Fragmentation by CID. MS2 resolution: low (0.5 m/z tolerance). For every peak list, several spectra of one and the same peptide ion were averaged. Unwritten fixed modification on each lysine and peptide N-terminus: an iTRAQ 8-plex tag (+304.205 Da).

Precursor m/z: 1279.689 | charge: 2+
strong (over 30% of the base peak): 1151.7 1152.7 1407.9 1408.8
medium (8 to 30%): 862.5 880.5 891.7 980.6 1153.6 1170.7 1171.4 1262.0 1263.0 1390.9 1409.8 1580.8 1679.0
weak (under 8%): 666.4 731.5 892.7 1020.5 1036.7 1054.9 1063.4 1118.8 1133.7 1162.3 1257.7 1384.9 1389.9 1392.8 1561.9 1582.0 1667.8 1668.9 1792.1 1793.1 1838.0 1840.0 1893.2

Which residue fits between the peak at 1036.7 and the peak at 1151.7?
The observed gap, 115.0, agrees with the residue mass of aspartate (D), 115.0.

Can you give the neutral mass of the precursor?
First m/z − 1.00728, then × 2: 2557.363 Da.

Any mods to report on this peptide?
Modifications to report: none.

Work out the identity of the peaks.
b3 666.4
b5-H2O 862.5
b5 880.5
y5 891.7
y5 isotope 892.7
y6 1020.5
b7 1036.7
y17++ 1063.4
b8-H2O 1133.7
b8 1151.7
b8 isotope 1152.7
y10-H2O 1389.9
y10-NH3 1390.9
b11-H2O 1392.8
y10 1407.9
y10 isotope 1408.8
y12-H2O 1561.9
b13 1667.8
b13 isotope 1668.9
y13 1679.0
y14 1792.1
y14 isotope 1793.1
b15 1838.0
y15 1893.2

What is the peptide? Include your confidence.
EMTTIVGDGTTQEAVNKR
Est. probability: 99%
Competing matches: nothing close

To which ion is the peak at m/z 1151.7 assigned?
m/z 1151.7 = b8; the first 8 residues (EMTTIVGD), charge 1+.